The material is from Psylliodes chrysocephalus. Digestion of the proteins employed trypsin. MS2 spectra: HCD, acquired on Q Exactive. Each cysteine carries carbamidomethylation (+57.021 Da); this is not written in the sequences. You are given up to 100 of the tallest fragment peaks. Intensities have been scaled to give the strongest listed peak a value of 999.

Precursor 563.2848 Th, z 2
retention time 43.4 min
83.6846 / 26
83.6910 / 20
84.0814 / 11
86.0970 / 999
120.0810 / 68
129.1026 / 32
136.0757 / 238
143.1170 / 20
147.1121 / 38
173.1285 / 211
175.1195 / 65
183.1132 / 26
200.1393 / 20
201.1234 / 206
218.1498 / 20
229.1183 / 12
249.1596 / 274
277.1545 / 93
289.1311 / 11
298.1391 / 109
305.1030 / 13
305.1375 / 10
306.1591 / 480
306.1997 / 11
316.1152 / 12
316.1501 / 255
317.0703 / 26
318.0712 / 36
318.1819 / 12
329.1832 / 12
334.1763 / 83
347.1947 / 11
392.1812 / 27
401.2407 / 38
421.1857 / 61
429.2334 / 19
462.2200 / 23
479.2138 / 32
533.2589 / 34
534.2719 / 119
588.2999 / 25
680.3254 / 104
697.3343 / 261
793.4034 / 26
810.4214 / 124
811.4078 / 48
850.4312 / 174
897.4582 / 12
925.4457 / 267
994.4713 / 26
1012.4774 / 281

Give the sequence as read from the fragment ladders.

For the precursor at m/z 563.2848 in charge state 2+, the neutral mass is 1124.555 Da.

y series read C-terminus first; origin at water plus a proton (19.018):
y1 175.1195: +156.1017 = R
y2 306.1591: +131.0396 = M
y3 421.1857: +115.0266 = D
y4 534.2719: +113.0862 = L/I
y5 697.3343: +163.0624 = Y
y6 810.4214: +113.0871 = L/I
y7 925.4457: +115.0243 = D
y8 1012.4774: +87.0317 = S
The last y ion falls 113.08 short of MH+, which corresponds to L/I

b fragments, read from the N-terminus, starting with one proton (1.007):
b2 201.1234: +200.1161 = perhaps L/I + S, or T + V (order unknown)
b3 316.1501: +115.0267 = D
b4 429.2334: +113.0833 = L/I

The peptide comes out as ISDLYIDMR, calculated mass 1124.554 Da. Caveat: nothing in these steps tells L from I.

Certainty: 99%
Identified fragments: {"Imm-L/I": 86.0970, "y2": 306.1591, "y8": 1012.4774, "y7": 925.4457, "y5": 697.3343, "b3": 316.1501, "Imm-Y": 136.0757, "a2": 173.1285, "b2": 201.1234, "y6": 810.4214, "y4": 534.2719, "b3-H2O": 298.1391, "y1": 175.1195, "y3": 421.1857, "a4": 401.2407, "internal SDLY": 479.2138, "internal DLY": 392.1812, "b2-H2O": 183.1132, "y8-H2O": 994.4713, "b4": 429.2334, "internal DL": 229.1183, "y2-NH3": 289.1311}
Likely also present: LYGIFADEAK, 2+, precursor 563.79. Ions: y1 147.1121, y2 218.1498, b2 277.1545, b3 334.1763, y3 347.1947, y4 462.2200, y5 533.2589, y6 680.3254, y8 850.4312